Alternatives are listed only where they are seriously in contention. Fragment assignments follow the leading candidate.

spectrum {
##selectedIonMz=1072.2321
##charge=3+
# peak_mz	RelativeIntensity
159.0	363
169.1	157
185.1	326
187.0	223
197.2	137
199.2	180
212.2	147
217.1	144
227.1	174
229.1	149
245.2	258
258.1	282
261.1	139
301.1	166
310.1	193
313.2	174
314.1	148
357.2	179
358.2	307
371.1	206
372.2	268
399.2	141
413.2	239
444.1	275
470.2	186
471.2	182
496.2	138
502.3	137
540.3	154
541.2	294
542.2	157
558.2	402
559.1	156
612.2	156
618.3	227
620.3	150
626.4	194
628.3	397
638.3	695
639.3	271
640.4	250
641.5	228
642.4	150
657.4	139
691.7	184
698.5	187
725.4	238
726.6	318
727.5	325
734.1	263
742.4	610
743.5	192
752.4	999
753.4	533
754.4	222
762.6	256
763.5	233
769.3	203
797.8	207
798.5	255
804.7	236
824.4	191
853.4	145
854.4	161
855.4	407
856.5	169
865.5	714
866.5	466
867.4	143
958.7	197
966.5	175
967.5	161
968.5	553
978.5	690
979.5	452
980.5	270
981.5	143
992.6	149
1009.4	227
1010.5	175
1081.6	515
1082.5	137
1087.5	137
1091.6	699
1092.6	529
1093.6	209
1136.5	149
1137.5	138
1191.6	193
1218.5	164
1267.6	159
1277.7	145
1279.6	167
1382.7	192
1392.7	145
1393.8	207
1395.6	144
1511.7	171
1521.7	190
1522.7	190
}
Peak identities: 185.1 is y1 +R[+10.0083], 357.2 is y3 +GD, 470.2 is y4 +L, 541.2 is y5 +A, 638.3 is y6 +P, 752.4 is y7 +N, 865.5 is y8 +L, 978.5 is y9 +L, 1091.6 is y10 +L, 1277.7 is y12 +SV, 1392.7 is y13 +D, 1521.7 is y14 +E, 187.0 is b2 +SV, 258.1 is b3 +A, 444.1 is b4 +W, 558.2 is b5 +N, 742.4 is b7 +PS, 1009.4 is b10 +PAV, 762.6 is b15 2+, 620.3 is y6-H2O, 169.1 is b2-H2O, 159.0 is Imm-W, 559.1 is b5 isotope, 639.3 is y6 isotope, 743.5 is b7 isotope, 753.4 is y7 isotope, 866.5 is y8 isotope, 979.5 is y9 isotope, 1010.5 is b10 isotope, 1092.6 is y10 isotope, 1522.7 is y14 isotope
ID: SVAWNPSPAVC[+57.0215]LVAAAVEDSVLLLNPALGDR[+10.0083] (very high)
Mods: carbamidomethylation on C11 and a heavy SILAC label on R31 | Elemental formula: C136[13C]6H230N34[15N]4O44S | Monoisotopic mass: 3213.6732 Da | Precursor error: +0.4 ppm | Cleavages seen: 19 of 30 | Protein match: Ribosome biogenesis protein BOP1 (BOP1, Q14137) | Position in protein: 459-489 | Protein's organism: Homo sapiens | Order not shown by the fragments: S1-V2, P6-S7, P8-V10, C11-A15, A16-V17, S20-V21, G29-D30

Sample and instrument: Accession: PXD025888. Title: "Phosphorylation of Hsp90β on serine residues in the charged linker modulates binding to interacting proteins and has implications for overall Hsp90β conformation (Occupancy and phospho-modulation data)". The sample was prepared from Homo sapiens. Instrument | Orbitrap Fusion. The fragment scans are low resolution (about ±0.5 m/z).